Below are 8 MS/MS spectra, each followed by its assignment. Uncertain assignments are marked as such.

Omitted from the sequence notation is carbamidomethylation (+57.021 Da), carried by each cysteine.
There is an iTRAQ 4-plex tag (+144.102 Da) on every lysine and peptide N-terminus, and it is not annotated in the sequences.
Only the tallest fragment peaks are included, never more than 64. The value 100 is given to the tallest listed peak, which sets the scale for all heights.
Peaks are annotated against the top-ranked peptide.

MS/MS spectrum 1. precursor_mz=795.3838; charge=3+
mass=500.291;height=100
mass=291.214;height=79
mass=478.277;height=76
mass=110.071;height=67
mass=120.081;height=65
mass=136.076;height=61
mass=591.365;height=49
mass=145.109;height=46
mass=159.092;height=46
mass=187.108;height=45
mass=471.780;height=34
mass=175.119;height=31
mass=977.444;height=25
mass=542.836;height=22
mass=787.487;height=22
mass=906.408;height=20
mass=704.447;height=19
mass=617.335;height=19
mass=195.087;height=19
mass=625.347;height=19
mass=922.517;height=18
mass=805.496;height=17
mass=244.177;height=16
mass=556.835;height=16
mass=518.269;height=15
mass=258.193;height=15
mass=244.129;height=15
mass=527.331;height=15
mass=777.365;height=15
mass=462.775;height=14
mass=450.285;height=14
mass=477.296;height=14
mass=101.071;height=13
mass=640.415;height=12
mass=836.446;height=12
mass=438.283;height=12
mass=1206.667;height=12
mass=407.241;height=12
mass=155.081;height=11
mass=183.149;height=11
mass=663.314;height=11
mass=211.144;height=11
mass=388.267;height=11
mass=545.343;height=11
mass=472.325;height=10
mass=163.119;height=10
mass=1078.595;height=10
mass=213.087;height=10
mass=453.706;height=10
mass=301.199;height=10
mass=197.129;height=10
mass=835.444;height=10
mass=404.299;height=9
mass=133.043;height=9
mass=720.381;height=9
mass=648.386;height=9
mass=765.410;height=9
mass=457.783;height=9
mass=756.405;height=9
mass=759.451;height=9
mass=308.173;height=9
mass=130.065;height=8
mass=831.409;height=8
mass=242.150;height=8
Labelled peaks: 101.071 imm(Q), 120.081 imm(F), 145.109 tag ion, 159.092 imm(W), 291.214 y1, 477.296 y2, 720.381 y4, 777.365 b5, 831.409 y5-17, 906.408 b6, 977.444 b7
First choice: QFNENEAIQWMQENWK isolated at M+1, probability 0.90

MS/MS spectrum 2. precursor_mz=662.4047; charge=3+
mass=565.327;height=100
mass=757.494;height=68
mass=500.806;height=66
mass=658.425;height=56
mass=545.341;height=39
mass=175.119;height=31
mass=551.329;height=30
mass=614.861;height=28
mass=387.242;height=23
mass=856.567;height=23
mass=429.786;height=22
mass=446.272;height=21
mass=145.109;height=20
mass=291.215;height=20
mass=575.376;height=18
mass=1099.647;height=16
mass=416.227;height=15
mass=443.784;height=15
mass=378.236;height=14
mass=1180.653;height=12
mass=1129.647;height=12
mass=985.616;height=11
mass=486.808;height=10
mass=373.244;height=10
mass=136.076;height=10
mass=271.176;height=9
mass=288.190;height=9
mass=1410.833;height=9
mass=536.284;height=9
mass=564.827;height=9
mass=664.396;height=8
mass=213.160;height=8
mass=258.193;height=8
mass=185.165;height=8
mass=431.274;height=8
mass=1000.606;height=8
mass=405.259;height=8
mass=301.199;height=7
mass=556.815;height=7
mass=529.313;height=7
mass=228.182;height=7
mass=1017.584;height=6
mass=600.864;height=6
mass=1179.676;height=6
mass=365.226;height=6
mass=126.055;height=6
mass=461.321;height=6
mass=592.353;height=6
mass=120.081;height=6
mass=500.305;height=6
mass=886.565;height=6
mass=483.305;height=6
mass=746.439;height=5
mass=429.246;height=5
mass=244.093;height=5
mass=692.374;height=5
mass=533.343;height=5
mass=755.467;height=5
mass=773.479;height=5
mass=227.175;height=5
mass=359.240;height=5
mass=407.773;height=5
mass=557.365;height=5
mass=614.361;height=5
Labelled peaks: 145.109 tag ion, 175.119 y1, 185.165 internal VI-28, 213.160 internal VI, 244.093 internal NE, 271.176 y2-17, 288.190 b3^2, 359.240 y3, 378.236 b5-18^2, 387.242 b5^2, 429.246 y4-17, 443.784 b6^2, 446.272 y4, 500.806 b7^2, 545.341 y5, 556.815 b8-17^2, 557.365 b3-18, 565.327 b8^2, 575.376 b3, 614.861 b9^2, 658.425 y6, 664.396 b10^2, 755.467 b5-18, 757.494 y7, 773.479 b5, 856.567 y8, 886.565 b6, 1000.606 b7, 1099.647 y10, 1129.647 b8, 1410.833 y13
First choice: ASKPTLNEVVIVSAIR, probability 0.99

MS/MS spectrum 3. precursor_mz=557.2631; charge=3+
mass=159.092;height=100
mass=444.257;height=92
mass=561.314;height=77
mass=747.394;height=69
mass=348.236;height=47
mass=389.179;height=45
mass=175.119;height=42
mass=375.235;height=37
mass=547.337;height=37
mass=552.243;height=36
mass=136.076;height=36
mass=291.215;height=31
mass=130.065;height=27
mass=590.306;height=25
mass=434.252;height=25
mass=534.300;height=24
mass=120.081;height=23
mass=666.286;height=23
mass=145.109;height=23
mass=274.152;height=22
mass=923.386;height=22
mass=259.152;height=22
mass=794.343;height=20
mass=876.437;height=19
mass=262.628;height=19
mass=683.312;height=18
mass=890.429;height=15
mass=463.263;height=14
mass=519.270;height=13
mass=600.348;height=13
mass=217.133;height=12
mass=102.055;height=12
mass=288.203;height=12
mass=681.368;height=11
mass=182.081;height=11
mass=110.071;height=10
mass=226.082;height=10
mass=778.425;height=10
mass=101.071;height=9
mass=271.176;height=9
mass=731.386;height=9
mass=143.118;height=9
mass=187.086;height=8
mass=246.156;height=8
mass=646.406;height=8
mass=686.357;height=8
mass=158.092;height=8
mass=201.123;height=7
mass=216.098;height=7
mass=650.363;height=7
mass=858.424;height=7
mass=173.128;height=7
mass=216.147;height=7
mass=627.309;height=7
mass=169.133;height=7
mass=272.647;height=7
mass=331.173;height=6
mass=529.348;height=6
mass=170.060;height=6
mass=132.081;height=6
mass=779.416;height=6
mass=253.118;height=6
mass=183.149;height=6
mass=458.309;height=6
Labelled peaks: 101.071 imm(Q), 102.055 imm(E), 136.076 imm(Y), 145.109 tag ion, 158.092 y1-17, 159.092 imm(W), 173.128 internal SL-28, 175.119 y1, 201.123 internal SL, 246.156 a1, 271.176 y2-17, 272.647 y4-17^2, 274.152 b1, 288.203 y2, 375.235 y3, 389.179 b2, 552.243 b3, 561.314 y4, 666.286 b4, 747.394 y5, 794.343 b5, 858.424 y6-18, 876.437 y6, 923.386 b6
First choice: EN(+0.98)YNQEWWSLR, probability 0.99

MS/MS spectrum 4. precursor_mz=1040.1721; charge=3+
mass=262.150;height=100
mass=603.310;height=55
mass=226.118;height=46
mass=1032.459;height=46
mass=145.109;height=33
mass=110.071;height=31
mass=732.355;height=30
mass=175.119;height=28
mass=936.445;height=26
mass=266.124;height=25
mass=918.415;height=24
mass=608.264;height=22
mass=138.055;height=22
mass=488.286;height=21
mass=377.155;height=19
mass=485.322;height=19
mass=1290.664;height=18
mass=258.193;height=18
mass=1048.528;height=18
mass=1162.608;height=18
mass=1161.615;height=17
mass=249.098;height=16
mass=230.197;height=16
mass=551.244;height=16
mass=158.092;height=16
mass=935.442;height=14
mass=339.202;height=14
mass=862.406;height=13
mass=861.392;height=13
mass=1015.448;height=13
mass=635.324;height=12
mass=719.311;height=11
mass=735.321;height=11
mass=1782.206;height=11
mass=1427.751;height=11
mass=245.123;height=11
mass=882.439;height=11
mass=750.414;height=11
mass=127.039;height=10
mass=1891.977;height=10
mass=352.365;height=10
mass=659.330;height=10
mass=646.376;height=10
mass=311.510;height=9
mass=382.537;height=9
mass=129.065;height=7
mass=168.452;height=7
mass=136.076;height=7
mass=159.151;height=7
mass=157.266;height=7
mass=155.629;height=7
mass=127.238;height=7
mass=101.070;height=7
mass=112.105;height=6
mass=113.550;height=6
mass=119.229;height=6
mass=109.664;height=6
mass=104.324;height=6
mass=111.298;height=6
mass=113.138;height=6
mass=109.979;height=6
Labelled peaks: 101.070 imm(Q), 110.071 imm(H), 145.109 tag ion, 158.092 y1-17, 175.119 y1, 226.118 internal PQ, 230.197 a1, 245.123 y2-17, 258.193 b1, 262.150 y2, 266.124 internal QH, 339.202 internal PQL, 488.286 b3, 551.244 y5, 603.310 b4, 732.355 b5, 735.321 y7-64, 861.392 b6, 918.415 b7, 935.442 y9-64, 936.445 y9-64 M+1, 1032.459 b8, 1048.528 y10-64, 1161.615 y11-64
First choice: LTEDEEGNPQLQQHQLITVTM(+15.99)SSDSR isolated at M+2, probability 0.75; else LTEDEEGNP(+15.99)QLQQHQLITVTMSSDSR isolated at M+2, probability 0.10
The doubt is over which residue is modified.

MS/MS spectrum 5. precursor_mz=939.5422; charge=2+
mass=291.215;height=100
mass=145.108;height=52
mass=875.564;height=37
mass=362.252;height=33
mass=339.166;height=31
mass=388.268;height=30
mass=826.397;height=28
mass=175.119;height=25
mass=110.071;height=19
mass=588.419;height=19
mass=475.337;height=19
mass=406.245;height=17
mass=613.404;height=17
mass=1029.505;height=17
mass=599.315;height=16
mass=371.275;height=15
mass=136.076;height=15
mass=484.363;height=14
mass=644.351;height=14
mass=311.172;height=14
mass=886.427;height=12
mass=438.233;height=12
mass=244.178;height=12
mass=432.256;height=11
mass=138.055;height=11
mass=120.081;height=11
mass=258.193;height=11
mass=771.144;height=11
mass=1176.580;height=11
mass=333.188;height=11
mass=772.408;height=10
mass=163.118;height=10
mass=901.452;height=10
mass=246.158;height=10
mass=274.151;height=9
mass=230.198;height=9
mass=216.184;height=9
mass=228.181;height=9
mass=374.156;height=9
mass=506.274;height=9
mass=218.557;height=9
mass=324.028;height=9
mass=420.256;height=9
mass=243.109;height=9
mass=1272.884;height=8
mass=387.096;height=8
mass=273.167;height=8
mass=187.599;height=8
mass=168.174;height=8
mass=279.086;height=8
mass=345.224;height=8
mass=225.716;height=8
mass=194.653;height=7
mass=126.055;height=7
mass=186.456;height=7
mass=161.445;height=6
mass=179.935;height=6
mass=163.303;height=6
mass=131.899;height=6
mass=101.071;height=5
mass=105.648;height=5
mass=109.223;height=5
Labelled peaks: 101.071 imm(Q), 120.081 imm(F), 145.108 tag ion, 216.184 a1, 244.178 b1, 291.215 y1, 345.224 b2, 362.252 y2, 475.337 y3, 588.419 y4, 644.351 b5, 772.408 b6, 901.452 b7, 1029.505 b8, 1176.580 b9
First choice: VTGQNQEQFLLLAK isolated at M+1, probability 0.99

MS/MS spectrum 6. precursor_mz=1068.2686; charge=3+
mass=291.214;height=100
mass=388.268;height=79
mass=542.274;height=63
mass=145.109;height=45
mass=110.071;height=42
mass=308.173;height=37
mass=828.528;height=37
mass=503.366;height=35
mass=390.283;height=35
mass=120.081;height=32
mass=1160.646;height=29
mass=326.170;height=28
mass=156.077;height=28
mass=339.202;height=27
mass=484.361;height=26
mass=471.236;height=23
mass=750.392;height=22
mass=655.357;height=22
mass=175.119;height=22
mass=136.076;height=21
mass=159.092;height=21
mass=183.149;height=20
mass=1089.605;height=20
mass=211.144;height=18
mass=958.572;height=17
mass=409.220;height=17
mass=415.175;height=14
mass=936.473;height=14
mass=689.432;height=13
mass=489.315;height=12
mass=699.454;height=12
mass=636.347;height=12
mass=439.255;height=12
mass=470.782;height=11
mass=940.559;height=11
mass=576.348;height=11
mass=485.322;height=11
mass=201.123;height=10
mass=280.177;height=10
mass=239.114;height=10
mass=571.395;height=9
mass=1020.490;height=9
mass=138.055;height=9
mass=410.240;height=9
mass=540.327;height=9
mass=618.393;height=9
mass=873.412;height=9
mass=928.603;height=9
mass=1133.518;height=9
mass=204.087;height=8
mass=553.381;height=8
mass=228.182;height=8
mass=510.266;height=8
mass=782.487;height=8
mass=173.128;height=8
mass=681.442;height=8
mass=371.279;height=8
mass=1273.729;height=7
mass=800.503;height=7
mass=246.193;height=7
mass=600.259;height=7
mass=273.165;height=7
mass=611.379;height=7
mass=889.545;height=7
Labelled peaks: 145.109 tag ion, 291.214 y1, 339.202 internal PLQ, 371.279 b2, 388.268 y2, 410.240 internal PLQA, 484.361 b3, 489.315 y3, 553.381 b4-18, 571.395 b4, 576.348 y4, 681.442 b5-18, 689.432 y5, 699.454 b5, 782.487 b6-18, 800.503 b6, 889.545 y7, 940.559 b8-18, 958.572 b8, 1089.605 b9, 1160.646 b10, 1273.729 b11
First choice: ILLSQTTGMAIPLQASSLDDISLLSTPK isolated at M+1, probability 0.98

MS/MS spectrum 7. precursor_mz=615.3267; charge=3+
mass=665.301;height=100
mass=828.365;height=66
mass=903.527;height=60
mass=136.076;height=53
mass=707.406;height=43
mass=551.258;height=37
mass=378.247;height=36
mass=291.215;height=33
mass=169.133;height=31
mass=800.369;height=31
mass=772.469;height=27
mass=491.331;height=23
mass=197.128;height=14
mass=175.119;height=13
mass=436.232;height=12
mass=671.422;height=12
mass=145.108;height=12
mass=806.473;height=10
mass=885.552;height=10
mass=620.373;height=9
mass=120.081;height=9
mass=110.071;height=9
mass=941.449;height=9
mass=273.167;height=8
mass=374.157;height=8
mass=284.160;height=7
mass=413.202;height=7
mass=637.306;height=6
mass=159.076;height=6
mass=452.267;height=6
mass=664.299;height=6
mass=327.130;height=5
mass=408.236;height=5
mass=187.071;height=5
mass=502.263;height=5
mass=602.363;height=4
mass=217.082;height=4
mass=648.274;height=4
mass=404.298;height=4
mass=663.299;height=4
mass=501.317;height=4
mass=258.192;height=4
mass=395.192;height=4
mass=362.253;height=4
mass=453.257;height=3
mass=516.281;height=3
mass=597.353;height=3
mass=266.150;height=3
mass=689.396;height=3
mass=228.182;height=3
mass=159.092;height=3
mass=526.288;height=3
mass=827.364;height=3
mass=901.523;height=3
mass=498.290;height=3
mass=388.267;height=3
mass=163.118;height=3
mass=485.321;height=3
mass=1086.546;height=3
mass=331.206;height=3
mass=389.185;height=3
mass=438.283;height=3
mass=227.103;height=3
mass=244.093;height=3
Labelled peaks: 136.076 imm(Y), 145.108 tag ion, 169.133 internal PV-28, 197.128 internal PV, 217.082 internal SE, 266.150 internal PVS-18, 273.167 b2, 284.160 internal PVS, 291.215 y1, 378.247 y2, 408.236 a3, 413.202 internal PVSE, 436.232 b3, 452.267 y7^2, 491.331 y3, 526.288 internal PVSEL, 551.258 b4, 602.363 y4-18, 620.373 y4, 637.306 a5, 648.274 b5-17, 665.301 b5, 689.396 y5-18, 707.406 y5, 800.369 a6, 806.473 y6, 828.365 b6, 903.527 y7, 941.449 b7
First choice: GAYDNYIPVSELSK, probability 0.99

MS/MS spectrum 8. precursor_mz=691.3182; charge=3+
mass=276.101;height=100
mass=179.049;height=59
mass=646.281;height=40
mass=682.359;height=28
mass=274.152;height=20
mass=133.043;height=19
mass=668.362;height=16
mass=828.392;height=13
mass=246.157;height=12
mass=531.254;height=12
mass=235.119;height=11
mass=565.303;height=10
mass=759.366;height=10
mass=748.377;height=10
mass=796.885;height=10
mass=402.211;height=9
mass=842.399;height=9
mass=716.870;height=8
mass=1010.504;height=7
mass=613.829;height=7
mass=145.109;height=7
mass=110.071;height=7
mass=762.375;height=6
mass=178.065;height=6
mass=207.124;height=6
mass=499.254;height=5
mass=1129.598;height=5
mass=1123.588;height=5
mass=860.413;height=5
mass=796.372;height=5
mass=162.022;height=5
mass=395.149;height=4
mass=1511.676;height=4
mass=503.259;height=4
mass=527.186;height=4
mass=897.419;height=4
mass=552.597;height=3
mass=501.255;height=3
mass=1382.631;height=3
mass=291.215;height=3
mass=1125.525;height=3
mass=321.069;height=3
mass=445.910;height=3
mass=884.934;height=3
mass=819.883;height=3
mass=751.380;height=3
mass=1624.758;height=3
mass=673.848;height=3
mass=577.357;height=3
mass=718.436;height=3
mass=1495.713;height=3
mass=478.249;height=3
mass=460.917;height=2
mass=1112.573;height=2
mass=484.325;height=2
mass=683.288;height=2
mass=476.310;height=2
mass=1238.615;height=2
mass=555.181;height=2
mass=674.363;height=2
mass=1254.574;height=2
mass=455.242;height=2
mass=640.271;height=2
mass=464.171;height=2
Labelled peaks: 110.071 imm(H), 133.043 imm(C(cam)), 145.109 tag ion, 179.049 y1, 207.124 internal PH-28, 235.119 internal PH, 246.157 a1, 274.152 b1, 276.101 y2, 321.069 internal CC, 395.149 internal PHC, 402.211 b2, 484.325 internal LTLR, 503.259 a3, 531.254 b3, 555.181 internal PHCC, 565.303 b8^2, 613.829 b9^2, 646.281 b4, 673.848 b10-17^2, 682.359 b10^2, 759.366 b5, 762.375 b11^2, 860.413 b6, 1112.573 b8-17, 1129.598 b8
First choice: EQEDLTLRPHCCLPC, probability 0.99

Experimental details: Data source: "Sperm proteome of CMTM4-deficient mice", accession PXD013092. Source organism: Mus musculus. Sample conditions: material: sperm; itraq mix: Cmtm4 knockout and wild type. The peptides result from digestion with trypsin. Instrument of acquisition: Q Exactive.